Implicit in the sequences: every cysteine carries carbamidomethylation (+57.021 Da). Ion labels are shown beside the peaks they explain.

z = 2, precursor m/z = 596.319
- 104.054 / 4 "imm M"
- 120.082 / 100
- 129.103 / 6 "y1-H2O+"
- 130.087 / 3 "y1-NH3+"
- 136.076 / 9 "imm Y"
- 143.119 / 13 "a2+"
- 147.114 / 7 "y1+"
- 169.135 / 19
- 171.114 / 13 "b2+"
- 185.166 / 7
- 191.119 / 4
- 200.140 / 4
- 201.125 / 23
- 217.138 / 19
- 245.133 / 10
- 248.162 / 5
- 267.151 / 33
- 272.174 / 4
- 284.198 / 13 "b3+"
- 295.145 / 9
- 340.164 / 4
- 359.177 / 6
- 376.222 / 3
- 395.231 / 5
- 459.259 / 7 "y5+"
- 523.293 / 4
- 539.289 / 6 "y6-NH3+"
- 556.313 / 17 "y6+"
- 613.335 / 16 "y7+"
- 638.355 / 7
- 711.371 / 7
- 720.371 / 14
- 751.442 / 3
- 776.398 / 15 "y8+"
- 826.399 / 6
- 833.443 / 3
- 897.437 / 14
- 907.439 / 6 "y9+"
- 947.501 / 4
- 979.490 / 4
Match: GILMYGPPGTGK isolated at M+1 - strong, 90%
Modifications: none | Molecular formula: C54H87N13O15S | Share of listed intensity explained: 29% | Neutral mass: 1190.623 Da (M+1 peak) | Residues the ladder does not order: G1-I2, P8-G11
Probable second peptide in the scan: FFADSTGAFTK, charge 2, m/z 596.29; its peaks: y2+ at 248.162, b2+ at 295.145, y3+ at 395.231, y5+ at 523.293, y7+ at 711.371, y8+ at 826.399, y9+ at 897.437

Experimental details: The sample analysed here came from Candida albicans. Experimental condition: material: isolated mitochondria; extract: FASP trypsin digest. The sample was digested using trypsin. Instrument = LTQ Orbitrap Elite; fragmentation = HCD.